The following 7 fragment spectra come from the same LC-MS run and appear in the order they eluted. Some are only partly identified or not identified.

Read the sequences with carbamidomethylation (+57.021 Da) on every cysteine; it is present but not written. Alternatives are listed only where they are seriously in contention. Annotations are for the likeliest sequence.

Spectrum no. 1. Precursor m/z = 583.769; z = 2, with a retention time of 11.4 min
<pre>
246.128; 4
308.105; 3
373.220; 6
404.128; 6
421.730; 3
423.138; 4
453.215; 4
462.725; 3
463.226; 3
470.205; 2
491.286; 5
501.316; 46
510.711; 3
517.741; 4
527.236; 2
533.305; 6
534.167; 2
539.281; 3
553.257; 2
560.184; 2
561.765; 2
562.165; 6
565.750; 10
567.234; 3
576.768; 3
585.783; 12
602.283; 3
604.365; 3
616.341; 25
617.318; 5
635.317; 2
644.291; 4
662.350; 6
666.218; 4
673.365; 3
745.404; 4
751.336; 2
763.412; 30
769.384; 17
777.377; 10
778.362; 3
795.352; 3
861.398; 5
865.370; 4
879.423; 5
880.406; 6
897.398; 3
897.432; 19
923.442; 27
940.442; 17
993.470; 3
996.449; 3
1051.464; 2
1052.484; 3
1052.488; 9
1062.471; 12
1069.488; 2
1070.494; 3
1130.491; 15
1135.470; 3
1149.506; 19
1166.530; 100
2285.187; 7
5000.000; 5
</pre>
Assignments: {"501.316": "y4", "616.341": "y5", "763.412": "y6", "923.442": "y7", "1052.484": "y8", "404.128": "b3", "666.218": "b5", "510.711": "b8^2", "745.404": "y6-H2O", "453.215": "y7-H2O^2", "517.741": "y8-H2O^2", "534.167": "b4-NH3", "1166.530": "p"}
Interpretation: NECFDPTRK
ID confidence: 99%

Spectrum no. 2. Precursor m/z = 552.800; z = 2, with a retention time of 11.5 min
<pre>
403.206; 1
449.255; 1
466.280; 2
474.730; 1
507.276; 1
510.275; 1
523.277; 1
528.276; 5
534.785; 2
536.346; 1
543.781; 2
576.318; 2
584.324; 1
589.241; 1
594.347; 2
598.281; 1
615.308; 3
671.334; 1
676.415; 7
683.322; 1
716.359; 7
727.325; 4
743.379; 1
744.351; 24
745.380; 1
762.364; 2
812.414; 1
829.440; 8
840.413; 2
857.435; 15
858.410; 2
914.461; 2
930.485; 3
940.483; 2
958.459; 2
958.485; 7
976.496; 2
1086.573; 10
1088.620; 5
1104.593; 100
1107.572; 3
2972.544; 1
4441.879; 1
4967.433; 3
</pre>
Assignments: {"528.276": "b4", "615.308": "b5", "744.351": "b6", "857.435": "b7", "958.485": "b8", "598.281": "b5-NH3", "727.325": "b6-NH3", "840.413": "b7-NH3", "716.359": "a6", "829.440": "a7", "930.485": "a8", "1104.593": "p"}
Interpretation: REIESEITK
ID confidence: 90%

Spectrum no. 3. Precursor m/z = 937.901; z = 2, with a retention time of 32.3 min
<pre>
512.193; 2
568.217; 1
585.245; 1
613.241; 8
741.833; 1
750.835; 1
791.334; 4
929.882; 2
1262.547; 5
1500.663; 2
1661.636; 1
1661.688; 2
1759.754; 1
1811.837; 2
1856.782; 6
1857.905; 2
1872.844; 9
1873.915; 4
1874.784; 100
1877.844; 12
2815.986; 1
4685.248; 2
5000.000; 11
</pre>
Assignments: {"791.334": "y6", "1262.547": "y10", "1500.663": "y12", "750.835": "y12^2", "1759.754": "y14", "512.193": "b4", "613.241": "b5", "741.833": "y12-H2O^2", "585.245": "a5", "1874.784": "p"}
Interpretation: DVCHTPTCLPTCEER
ID confidence: 90%

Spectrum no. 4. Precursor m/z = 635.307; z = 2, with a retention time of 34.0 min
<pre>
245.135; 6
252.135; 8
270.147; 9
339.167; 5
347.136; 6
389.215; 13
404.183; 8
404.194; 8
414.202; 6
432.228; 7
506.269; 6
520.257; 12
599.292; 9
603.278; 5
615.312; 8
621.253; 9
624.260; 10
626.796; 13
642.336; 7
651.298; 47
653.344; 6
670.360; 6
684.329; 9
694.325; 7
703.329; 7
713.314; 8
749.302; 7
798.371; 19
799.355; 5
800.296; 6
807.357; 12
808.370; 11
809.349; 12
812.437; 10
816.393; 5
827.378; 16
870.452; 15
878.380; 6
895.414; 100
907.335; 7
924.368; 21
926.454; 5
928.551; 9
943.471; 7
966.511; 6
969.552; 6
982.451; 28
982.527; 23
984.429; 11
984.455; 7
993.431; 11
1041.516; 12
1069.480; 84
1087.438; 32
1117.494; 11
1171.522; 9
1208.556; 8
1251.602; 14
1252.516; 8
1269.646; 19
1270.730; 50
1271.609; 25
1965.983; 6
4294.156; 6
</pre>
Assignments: {"389.215": "y3", "520.257": "y4", "651.298": "y5", "798.371": "y6", "895.414": "y7", "982.451": "y8", "1069.480": "y9", "878.380": "y7-NH3", "270.147": "b3-H2O", "626.796": "p-NH3^2", "621.253": "int(PFMMN)"}
Interpretation: VTSSPFMMNQK
ID confidence: 99%

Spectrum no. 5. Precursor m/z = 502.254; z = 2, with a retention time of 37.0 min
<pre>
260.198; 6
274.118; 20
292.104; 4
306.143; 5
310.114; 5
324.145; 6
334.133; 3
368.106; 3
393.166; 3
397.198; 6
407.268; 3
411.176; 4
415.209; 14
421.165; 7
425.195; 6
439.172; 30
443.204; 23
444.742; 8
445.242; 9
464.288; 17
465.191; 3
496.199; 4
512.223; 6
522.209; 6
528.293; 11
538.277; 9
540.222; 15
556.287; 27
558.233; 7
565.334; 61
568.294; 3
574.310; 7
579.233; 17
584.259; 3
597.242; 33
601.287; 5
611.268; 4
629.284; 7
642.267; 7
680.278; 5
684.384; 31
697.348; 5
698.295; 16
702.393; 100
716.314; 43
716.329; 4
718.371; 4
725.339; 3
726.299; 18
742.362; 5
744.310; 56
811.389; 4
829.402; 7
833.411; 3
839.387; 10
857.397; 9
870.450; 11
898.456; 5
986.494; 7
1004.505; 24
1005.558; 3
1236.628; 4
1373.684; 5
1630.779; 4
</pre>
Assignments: {"260.198": "y2", "407.268": "y3", "464.288": "y4", "565.334": "y5", "702.393": "y6", "444.742": "y7^2", "439.172": "b3", "540.222": "b4", "597.242": "b5", "744.310": "b6", "857.397": "b7", "684.384": "y6-H2O", "421.165": "b3-H2O", "522.209": "b4-H2O", "579.233": "b5-H2O", "726.299": "b6-H2O", "839.387": "b7-H2O", "274.118": "a2", "411.176": "a3", "512.223": "a4", "716.314": "a6", "829.402": "a7", "324.145": "int(WH)", "425.195": "int(WHT)", "443.204": "int(HTGF)"}
Interpretation: DWHTGFLK
ID confidence: 99%

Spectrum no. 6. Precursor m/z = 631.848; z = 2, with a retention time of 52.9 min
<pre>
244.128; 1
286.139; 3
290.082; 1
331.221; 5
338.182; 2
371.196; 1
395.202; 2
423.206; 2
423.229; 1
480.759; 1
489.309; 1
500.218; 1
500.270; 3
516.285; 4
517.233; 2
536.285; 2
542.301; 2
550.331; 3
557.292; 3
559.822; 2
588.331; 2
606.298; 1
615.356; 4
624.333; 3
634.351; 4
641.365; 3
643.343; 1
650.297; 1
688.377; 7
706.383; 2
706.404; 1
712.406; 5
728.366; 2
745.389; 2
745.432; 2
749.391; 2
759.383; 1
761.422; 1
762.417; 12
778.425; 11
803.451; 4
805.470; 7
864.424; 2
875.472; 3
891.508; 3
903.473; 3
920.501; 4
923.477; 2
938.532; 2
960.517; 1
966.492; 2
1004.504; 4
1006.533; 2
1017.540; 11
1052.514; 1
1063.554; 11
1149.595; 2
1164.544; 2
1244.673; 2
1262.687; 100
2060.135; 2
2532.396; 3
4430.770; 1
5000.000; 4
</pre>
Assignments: {"331.221": "y2", "706.404": "y5", "805.470": "y6", "920.501": "y7", "559.822": "y9^2", "588.331": "y10^2", "244.128": "b3", "557.292": "b6", "542.301": "y4-NH3", "903.473": "y7-NH3", "536.285": "b10-NH3^2", "1262.687": "p"}
Interpretation: SGVVDVFLDRR
ID confidence: 90%

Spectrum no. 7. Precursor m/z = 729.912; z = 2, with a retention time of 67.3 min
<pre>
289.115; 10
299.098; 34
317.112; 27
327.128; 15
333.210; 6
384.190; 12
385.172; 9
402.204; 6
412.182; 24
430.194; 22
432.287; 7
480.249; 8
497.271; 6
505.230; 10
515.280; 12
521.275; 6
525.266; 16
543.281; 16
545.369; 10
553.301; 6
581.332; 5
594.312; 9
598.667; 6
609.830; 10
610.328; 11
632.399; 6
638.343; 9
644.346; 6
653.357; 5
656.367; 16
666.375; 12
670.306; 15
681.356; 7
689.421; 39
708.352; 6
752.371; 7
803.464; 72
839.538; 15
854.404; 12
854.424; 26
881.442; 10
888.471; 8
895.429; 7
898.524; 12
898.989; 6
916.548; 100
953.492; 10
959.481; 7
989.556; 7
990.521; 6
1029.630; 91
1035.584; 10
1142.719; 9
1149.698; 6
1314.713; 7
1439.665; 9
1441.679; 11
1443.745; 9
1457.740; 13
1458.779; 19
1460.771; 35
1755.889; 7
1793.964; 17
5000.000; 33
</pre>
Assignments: {"545.369": "y5", "632.399": "y6", "689.421": "y7", "803.464": "y8", "916.548": "y9", "1029.630": "y10", "1142.719": "y11", "317.112": "b4", "430.194": "b5", "543.281": "b6", "656.367": "b7", "299.098": "b4-H2O", "412.182": "b5-H2O", "525.266": "b6-H2O", "289.115": "a4", "515.280": "a6"}
Interpretation: DGGSIILNGSVVSIK
ID confidence: 45%
Other possibilities: DGGSIIINGSVVSIK (prob. 45%)
These differ only by I and L, which have the same mass.

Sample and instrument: Sample species: Adineta vaga. Conditions of this sample: material: whole animal soluble protein extract. The peptides result from digestion with trypsin. Instrument = timsTOF Pro.